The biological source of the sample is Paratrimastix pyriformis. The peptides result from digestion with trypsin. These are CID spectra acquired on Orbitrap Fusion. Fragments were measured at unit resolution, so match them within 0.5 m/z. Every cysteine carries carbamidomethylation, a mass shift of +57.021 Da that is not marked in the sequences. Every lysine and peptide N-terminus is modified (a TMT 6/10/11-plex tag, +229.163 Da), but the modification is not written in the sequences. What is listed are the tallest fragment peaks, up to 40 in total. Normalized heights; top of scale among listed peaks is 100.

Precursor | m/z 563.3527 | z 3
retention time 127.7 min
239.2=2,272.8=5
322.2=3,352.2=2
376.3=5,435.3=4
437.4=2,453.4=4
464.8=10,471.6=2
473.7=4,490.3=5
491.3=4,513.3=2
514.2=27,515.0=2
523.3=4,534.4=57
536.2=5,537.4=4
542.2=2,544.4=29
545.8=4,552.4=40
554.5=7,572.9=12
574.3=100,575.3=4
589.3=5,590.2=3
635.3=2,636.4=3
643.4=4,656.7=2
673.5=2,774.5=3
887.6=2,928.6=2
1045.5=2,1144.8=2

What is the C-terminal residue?
Residue: lysine (K).

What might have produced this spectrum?
LLEM(ox)ITVVPAK
Assignment confidence: 98%
Alternatives: n/a

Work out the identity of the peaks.
272.8 = y3^2; 322.2 = y4^2; 376.3 = y1; 464.8 = b6-H2O^2; 473.7 = b6^2; 514.2 = b7-H2O^2; 523.3 = b7^2; 544.4 = y3; 552.4 = y8^2; 572.9 = b8^2; 643.4 = y4; 1045.5 = b7; 1144.8 = b8

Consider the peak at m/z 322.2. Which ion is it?
Peak at m/z 322.2, assigned y4^2: the last 4 residues (VPAK), charge 2+.

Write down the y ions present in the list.
y1, y3, y4 and y8.

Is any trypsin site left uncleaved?
No site was missed.